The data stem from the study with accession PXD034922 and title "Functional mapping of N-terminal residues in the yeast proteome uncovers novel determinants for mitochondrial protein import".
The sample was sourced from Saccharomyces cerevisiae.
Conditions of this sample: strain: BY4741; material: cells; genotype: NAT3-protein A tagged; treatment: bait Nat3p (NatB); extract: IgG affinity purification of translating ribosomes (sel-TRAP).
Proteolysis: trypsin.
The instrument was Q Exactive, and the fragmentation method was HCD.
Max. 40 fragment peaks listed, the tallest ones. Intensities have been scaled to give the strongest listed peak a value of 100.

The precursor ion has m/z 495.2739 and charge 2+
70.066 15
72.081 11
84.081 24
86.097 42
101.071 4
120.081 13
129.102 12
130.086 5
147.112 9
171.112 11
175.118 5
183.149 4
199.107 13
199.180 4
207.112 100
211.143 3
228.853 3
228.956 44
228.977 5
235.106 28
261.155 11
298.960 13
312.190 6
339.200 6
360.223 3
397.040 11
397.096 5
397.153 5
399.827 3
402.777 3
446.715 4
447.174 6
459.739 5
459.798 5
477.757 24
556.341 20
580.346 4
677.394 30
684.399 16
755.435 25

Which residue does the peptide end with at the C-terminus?
K = lysine.

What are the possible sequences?
SFAGAPVVNK
Confidence: 99%
Alternative assignments: nothing close

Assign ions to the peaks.
207.112 (a2), 235.106 (b2), 755.435 (y8), 84.081 (Imm-K-NH3), 556.341 (y5), 684.399 (y7), 70.066 (Imm-P), 120.081 (Imm-F), 129.102 (y1-H2O), 72.081 (Imm-V), 261.155 (y2), 147.112 (y1), 130.086 (y1-NH3), 360.223 (y3)

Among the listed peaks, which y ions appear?
y1, y2, y3, y5, y7 and y8.

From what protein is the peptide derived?
AMP deaminase (AMD1, P15274), residues 151 to 160.